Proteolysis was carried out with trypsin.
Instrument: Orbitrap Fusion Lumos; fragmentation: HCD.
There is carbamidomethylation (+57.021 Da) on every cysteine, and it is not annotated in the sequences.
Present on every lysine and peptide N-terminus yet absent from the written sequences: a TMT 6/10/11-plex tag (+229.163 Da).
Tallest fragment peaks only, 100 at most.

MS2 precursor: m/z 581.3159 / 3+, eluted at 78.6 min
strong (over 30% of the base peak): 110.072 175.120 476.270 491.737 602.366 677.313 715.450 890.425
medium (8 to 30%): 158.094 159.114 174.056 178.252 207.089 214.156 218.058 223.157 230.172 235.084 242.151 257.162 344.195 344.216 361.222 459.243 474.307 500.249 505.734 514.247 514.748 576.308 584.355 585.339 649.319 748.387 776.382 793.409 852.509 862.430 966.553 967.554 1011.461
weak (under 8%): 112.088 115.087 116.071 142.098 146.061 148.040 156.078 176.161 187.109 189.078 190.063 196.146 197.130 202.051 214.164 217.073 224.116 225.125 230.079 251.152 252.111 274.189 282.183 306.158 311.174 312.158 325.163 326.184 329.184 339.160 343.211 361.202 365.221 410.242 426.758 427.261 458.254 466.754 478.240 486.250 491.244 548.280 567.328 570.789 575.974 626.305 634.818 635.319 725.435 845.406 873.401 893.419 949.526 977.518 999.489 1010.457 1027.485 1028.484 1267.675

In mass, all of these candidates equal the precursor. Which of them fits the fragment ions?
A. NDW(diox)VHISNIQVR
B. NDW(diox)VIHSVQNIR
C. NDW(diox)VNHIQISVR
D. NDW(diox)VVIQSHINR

C. Matched ions (b and y): 7 for A, 6 for B, 18 for C and 6 for D.

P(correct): 90%
Fragment assignments:
- imm. H, 110.072
- imm. R-NH3, 112.088
- y_1-NH3, 158.094
- internal SV-CO, 159.114
- y_1, 175.120
- internal SV, 187.109
- internal IQ-CO, 214.156
- internal HI-CO, 223.157
- internal NH-CO, 224.116
- whole tag, 230.172
- internal IQ, 242.151
- internal HI, 251.152
- internal NH, 252.111
- y_2-NH3, 257.162
- y_2, 274.189
- internal QIS-H2O, 311.174
- internal QIS, 329.184
- y_3-H2O, 343.211
- y_3-NH3, 344.195
- b_1, 344.216
- y_3, 361.222
- y_7^2, 426.758
- y_7^2+i, 427.261
- b_2, 459.243
- y_4, 474.307
- b_6-NH3^2, 505.734
- b_6^2, 514.247
- b_6^2+i, 514.748
- b_7^2, 570.789
- y_5-H2O, 584.355
- y_5-NH3, 585.339
- y_5, 602.366
- b_8-NH3^2, 626.305
- b_8^2, 634.818
- b_8^2+i, 635.319
- a_3, 649.319
- b_3, 677.313
- y_6, 715.450
- a_4, 748.387
- b_4, 776.382
- y_7, 852.509
- a_5, 862.430
- b_5-NH3, 873.401
- b_5, 890.425
- y_8-NH3, 949.526
- y_8, 966.553
- y_8+i, 967.554
- a_6, 999.489
- b_6-NH3, 1010.457
- b_6-NH3+i, 1011.461
- b_6, 1027.485